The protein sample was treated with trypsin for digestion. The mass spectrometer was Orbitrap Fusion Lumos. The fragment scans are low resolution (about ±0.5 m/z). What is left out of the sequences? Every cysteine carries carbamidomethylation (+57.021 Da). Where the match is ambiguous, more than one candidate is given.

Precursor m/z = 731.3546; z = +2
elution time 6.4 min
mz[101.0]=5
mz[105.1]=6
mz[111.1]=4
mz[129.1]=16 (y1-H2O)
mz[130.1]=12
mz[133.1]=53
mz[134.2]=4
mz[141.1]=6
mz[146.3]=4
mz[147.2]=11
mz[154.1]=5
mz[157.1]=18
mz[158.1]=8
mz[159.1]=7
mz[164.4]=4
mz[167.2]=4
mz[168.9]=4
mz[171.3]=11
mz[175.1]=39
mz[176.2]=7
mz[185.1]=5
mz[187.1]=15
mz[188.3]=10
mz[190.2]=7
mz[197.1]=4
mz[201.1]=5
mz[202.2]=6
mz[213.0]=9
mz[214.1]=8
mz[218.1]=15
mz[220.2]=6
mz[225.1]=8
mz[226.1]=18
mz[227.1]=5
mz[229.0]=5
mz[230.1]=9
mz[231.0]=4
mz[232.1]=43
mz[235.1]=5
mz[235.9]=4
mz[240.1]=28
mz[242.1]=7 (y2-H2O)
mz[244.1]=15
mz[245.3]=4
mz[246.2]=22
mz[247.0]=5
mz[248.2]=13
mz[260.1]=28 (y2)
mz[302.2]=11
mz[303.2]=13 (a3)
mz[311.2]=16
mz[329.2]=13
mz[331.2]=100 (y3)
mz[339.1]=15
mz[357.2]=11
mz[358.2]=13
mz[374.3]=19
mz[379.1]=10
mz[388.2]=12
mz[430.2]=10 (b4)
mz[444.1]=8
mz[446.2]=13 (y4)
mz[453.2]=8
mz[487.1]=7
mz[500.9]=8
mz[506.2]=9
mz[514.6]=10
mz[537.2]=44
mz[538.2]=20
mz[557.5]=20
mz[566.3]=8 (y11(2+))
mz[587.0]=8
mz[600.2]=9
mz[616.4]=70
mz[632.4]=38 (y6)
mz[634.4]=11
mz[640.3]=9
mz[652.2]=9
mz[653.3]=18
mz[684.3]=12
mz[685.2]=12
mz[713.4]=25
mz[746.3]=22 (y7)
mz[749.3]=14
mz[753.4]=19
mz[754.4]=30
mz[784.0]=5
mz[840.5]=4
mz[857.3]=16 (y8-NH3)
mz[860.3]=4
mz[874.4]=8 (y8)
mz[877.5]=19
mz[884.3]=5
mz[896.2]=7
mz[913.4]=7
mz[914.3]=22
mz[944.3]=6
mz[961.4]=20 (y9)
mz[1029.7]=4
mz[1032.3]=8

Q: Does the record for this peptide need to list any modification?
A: The answer is no.

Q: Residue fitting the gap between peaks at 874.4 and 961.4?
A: The residue mass of serine (S) is 87.0, which matches the gap of 87.0.

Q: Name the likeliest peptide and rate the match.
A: LGCVASQNGEDAIK - high, 99%